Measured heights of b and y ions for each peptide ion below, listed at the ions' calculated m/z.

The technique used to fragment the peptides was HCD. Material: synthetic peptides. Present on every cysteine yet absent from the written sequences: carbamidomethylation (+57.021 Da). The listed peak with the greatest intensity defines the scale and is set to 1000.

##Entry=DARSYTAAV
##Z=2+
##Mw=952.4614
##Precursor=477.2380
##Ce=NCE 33
|peak_mz|rel_int|assignment|
|-----|-----|-----|
|118.086|500|y1|
|187.071|20|b2|
|189.123|390|y2|
|260.160|10|y3|
|343.172|50|b3|
|347.661|30|b6(2+)|
|383.180|30|b7(2+)|
|430.204|30|b4|
|593.268|80|b5|
|694.315|320|b6|
|765.353|1000|b7|
|836.390|520|b8|
$$$$

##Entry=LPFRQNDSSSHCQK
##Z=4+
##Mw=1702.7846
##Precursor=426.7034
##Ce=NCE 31
|peak_mz|rel_int|assignment|
|-----|-----|-----|
|147.113|260|y1|
|211.144|70|b2|
|275.171|80|y2|
|286.634|210|y4(2+)|
|330.150|190|y5(2+)|
|373.666|140|y6(2+)|
|417.182|390|y7(2+)|
|435.202|590|y3|
|449.534|110|y11(3+)|
|474.696|80|y8(2+)|
|498.557|790|y12(3+)|
|519.900|60|b13(3+)|
|530.907|1000|y13(3+)|
|572.261|350|y4|
|659.293|450|y5|
|673.797|110|y11(2+)|
|746.325|340|y6|
|747.331|650|y12(2+)|
|833.357|200|y7|
|948.384|30|y8|
$$$$

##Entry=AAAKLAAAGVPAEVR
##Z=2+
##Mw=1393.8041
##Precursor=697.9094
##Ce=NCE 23
|peak_mz|rel_int|assignment|
|-----|-----|-----|
|143.081|20|b2|
|175.119|60|y1|
|214.119|50|b3|
|274.187|200|y2|
|342.214|300|b4|
|403.230|20|y3|
|455.298|710|b5|
|474.267|10|y4|
|526.335|600|b6|
|571.320|750|y5|
|591.354|280|y12(2+)|
|597.372|480|b7|
|626.872|190|y13(2+)|
|662.391|30|y14(2+)|
|668.409|670|b8|
|670.388|170|y6|
|725.430|110|b9|
|727.410|1000|y7|
|798.447|690|y8|
|824.499|430|b10|
|869.484|720|y9|
|940.521|880|y10|
|1053.605|530|y11|
|1121.631|70|b13|
|1220.700|30|b14|
$$$$

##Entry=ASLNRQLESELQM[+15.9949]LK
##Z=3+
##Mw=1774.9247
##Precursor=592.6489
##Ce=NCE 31
|peak_mz|rel_int|assignment|
|-----|-----|-----|
|147.113|200|y1|
|159.076|320|b2|
|260.197|70|y2|
|324.691|80|y5(2+)|
|335.685|150|b6(2+)|
|392.227|50|b7(2+)|
|407.232|220|y3|
|432.728|50|y7(2+)|
|456.749|60|b8(2+)|
|535.291|360|y4|
|542.305|130|b5|
|648.375|570|y5|
|670.363|420|b6|
|695.872|120|y11(2+)|
|752.893|610|y12(2+)|
|777.417|430|y6|
|783.447|330|b7|
|809.435|650|y13(2+)|
|852.951|410|y14(2+)|
|864.450|1000|y7|
|912.490|270|b8|
|993.492|320|y8|
|999.522|70|b9|
|1128.564|170|b10|
$$$$

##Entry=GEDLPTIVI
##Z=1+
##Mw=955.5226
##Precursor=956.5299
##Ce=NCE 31
|peak_mz|rel_int|assignment|
|-----|-----|-----|
|187.071|170|b2|
|231.170|80|y2|
|302.098|1000|b3|
|415.182|520|b4|
|512.235|80|b5|
|542.355|700|y5|
|613.283|470|b6|
|726.367|250|b7|
|825.435|80|b8|
$$$$

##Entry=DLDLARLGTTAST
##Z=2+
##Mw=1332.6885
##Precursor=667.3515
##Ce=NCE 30
|peak_mz|rel_int|assignment|
|-----|-----|-----|
|120.066|460|y1|
|207.098|810|y2|
|229.118|800|b2|
|278.135|40|y3|
|344.145|1000|b3|
|379.182|40|y4|
|427.740|60|b8(2+)|
|457.229|140|b4|
|478.264|60|b9(2+)|
|528.266|80|b5|
|528.788|60|b10(2+)|
|607.822|40|b12(2+)|
|650.336|50|y7|
|684.367|350|b6|
|797.452|270|b7|
|806.437|280|y8|
|854.473|270|b8|
|877.474|530|y9|
|955.521|320|b9|
|990.558|240|y10|
|1056.568|400|b10|
|1105.585|520|y11|
|1127.605|910|b11|
|1214.638|180|b12|
$$$$

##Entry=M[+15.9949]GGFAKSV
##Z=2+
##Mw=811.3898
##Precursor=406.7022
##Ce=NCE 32
|peak_mz|rel_int|assignment|
|-----|-----|-----|
|118.086|500|y1|
|205.064|660|b2|
|205.118|1000|y2|
|262.086|340|b3|
|276.163|50|y5(2+)|
|333.213|730|y3|
|348.163|20|b7(2+)|
|404.250|570|y4|
|409.154|160|b4|
|480.191|80|b5|
|551.319|150|y5|
|608.340|170|y6|
|665.362|230|y7|
|695.318|50|b7|
$$$$